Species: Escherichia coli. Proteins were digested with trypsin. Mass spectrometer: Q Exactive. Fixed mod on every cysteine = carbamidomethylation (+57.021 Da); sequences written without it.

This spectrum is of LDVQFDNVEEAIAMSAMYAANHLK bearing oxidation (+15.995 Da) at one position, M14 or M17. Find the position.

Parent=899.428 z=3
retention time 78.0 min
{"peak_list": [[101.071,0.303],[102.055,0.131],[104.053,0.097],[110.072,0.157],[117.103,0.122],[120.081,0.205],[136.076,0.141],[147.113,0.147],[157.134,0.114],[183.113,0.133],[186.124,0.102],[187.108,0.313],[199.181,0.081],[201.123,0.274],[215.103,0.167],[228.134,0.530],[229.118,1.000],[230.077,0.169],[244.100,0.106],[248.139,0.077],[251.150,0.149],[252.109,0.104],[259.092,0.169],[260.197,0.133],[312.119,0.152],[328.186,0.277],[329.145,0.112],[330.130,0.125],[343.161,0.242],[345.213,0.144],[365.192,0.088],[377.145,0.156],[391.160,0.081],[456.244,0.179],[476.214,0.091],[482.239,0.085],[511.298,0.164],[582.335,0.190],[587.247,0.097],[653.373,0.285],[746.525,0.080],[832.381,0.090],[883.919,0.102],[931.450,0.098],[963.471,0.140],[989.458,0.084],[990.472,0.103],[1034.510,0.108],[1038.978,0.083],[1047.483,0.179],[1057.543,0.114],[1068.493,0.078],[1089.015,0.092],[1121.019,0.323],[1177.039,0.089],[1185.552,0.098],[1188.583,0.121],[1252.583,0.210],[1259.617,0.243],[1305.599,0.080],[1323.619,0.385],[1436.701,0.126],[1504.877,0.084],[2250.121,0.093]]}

Ion(s) y(8)^2+ at 482.239, y(8) at 963.471 and y(9) at 1034.510: match for M17, no match for M14. The modification is assigned to M17: LDVQFDNVEEAIAMSAM(ox)YAANHLK.

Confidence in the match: very high, 99%
Peak annotations: 101.07 (Q immonium), 102.06 (E immonium), 104.05 (M immonium), 110.07 (H immonium), 120.08 (F immonium), 136.08 (Y immonium), 147.11 (y(1)), 187.11 (internal-DV-CO), 201.12 (a(2)), 215.10 (internal-DV), 228.13 (internal-VQ), 229.12 (b(2)), 230.08 (internal-DN), 251.15 (internal-HL), 252.11 (internal-NH), 259.09 (internal-EE), 260.20 (y(2)), 312.12 (internal-EEA-H2O), 328.19 (b(3)), 329.15 (internal-DNV), 330.13 (internal-EEA), 343.16 (internal-DVQ), 365.19 (internal-NHL), 377.15 (internal-FDN), 391.16 (internal-QFD), 456.24 (b(4)), 476.21 (internal-FDNV), 482.24 (y(8)^2+), 511.30 (y(4)), 582.34 (y(5)), 653.37 (y(6)), 832.38 (b(7)), 931.45 (b(8)), 963.47 (y(8)), 1034.51 (y(9)), 1038.98 (y(19)-NH3^2+), 1047.48 (y(19)^2+), 1057.54 (y(10)-CH4SO), 1089.02 (y(20)-CH4SO^2+), 1121.02 (y(20)^2+), 1188.58 (y(11)-CH4SO), 1252.58 (y(11)), 1259.62 (y(12)-CH4SO), 1305.60 (y(12)-H2O), 1323.62 (y(12)), 1436.70 (y(13))